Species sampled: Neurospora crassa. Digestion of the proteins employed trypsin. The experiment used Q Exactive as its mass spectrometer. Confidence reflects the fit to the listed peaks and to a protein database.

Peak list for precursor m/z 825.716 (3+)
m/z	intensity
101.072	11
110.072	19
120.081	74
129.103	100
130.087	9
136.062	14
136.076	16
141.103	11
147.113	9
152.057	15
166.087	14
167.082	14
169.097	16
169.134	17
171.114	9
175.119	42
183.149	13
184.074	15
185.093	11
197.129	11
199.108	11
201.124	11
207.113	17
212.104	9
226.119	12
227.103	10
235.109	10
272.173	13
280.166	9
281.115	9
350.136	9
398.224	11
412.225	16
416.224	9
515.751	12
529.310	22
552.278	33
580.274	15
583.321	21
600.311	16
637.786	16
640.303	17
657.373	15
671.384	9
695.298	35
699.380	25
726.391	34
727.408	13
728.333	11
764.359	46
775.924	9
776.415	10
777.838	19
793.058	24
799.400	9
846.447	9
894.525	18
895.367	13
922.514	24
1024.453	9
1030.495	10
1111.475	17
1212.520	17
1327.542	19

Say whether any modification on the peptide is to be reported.
Yes. What should be reported: phosphorylation on S7.

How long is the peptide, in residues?
The peptide has 21 residues.

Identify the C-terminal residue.
Arginine (R)

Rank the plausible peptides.
RASTIQS(ph)PVKDTSEMPDTFER [99%]

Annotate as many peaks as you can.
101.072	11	imm Q
110.072	19	?
120.081	74	imm F
129.103	100	?
130.087	9	?
136.062	14	?
136.076	16	?
141.103	11	?
147.113	9	?
152.057	15	?
166.087	14	?
167.082	14	?
169.097	16	?
169.134	17	?
171.114	9	?
175.119	42	y1
183.149	13	?
184.074	15	?
185.093	11	?
197.129	11	?
199.108	11	?
201.124	11	?
207.113	17	?
212.104	9	?
226.119	12	y3^2+
227.103	10	?
235.109	10	?
272.173	13	?
280.166	9	?
281.115	9	?
350.136	9	?
398.224	11	?
412.225	16	b8-H3PO4^2+
416.224	9	b4
515.751	12	?
529.310	22	b5
552.278	33	y4
580.274	15	?
583.321	21	b11-H3PO4^2+
600.311	16	?
637.786	16	?
640.303	17	?
657.373	15	b6
671.384	9	?
695.298	35	?
699.380	25	?
726.391	34	b7-H3PO4
727.408	13	?
728.333	11	y12^2+
764.359	46	y6
775.924	9	?
776.415	10	?
777.838	19	?
793.058	24	prec-H3PO4^3+
799.400	9	?
846.447	9	?
894.525	18	?
895.367	13	?
922.514	24	b9-H3PO4
1024.453	9	?
1030.495	10	?
1111.475	17	y9
1212.520	17	y10
1327.542	19	y11

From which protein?
VPS9 domain-containing protein (NCU06435, U9W2R8), residues 38 to 58.

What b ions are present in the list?
b4, b5 and b6.

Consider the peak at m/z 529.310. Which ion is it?
The signal at m/z 529.310 corresponds to b5, namely the first 5 residues (RASTI), charge 1+.